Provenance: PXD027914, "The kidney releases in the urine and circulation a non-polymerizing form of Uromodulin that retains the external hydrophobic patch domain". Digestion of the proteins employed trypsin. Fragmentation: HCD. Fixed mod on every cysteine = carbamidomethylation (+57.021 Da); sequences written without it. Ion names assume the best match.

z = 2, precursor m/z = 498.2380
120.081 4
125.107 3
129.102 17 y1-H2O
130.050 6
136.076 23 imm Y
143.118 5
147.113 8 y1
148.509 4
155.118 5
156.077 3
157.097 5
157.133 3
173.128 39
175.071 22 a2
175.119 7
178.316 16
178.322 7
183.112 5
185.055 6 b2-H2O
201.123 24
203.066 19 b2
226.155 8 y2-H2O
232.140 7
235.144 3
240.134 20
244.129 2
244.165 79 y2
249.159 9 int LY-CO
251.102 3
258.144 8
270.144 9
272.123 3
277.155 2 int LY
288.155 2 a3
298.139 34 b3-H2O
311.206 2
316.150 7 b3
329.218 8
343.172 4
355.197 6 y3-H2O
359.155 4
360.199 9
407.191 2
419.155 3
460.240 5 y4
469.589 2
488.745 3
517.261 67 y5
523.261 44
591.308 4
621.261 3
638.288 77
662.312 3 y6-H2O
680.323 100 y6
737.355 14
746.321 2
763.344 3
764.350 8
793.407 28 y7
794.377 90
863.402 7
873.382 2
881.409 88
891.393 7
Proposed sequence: DSLYGSEPK [high, 99%]
Mods: none
Cleavages seen: 6 of 8
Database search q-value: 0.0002
Order taken from the database: D1-S2, S6-E7
Probable second peptide in the scan: LSGVDYQGR, 2+, precursor 497.75. Ions: y1 175.12, b2 201.12, y2 232.14, b3 258.14, y3 360.20, y4 523.26, y5 638.29, y6 737.36, y7 794.38, y8 881.41